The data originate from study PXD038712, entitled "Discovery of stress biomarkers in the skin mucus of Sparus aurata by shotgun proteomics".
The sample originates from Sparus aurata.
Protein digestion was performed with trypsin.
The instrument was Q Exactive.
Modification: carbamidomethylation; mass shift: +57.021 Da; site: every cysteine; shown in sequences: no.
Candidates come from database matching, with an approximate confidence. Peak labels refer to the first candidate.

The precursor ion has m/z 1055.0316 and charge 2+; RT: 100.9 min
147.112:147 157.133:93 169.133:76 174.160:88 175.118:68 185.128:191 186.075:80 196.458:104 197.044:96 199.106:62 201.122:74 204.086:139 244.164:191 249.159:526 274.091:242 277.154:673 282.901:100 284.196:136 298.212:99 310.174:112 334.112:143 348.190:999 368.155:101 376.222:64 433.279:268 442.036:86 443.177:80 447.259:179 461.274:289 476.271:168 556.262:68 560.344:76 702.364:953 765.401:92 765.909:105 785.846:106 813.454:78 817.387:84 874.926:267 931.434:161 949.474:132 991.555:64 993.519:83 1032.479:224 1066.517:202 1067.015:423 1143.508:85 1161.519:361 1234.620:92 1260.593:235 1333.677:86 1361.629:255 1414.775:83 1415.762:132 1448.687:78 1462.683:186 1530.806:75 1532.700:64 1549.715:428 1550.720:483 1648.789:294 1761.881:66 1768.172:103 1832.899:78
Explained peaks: 147.112 = y1 +K, 476.271 = y4 +SEI, 702.364 = y6 +PE, 817.387 = y7 +D, 931.434 = y8 +N, 1032.479 = y9 +T, 1161.519 = y10 +E, 1260.593 = y11 +V, 1361.629 = y12 +T, 1462.683 = y13 +T, 1549.715 = y14 +S, 1648.789 = y15 +V, 1761.881 = y16 +I, 1832.899 = y17 +A, 277.154 = b2 +YI, 348.190 = b3 +A, 461.274 = b4 +I, 560.344 = b5 +V, 1143.508 = y10-H2O, 1532.700 = y14-NH3, 249.159 = a2, 433.279 = a4, 157.133 = internal-IA-CO, 185.128 = internal-IA, 201.122 = internal-TV, 284.196 = internal-AIV, 298.212 = internal-IAI, 443.177 = internal-PESE, 556.262 = internal-PESEI, 1550.720 = y14 iso1
Match: YIAIVSTTVETNDPESEIK (near certain, 99%)
Molecular formula: C92H149N21O35
Monoisotopic mass: 2108.0525 Da
Precursor mass error: -1.8 ppm
Intensity explained: 65%
Precursor neutral mass: 2108.049 Da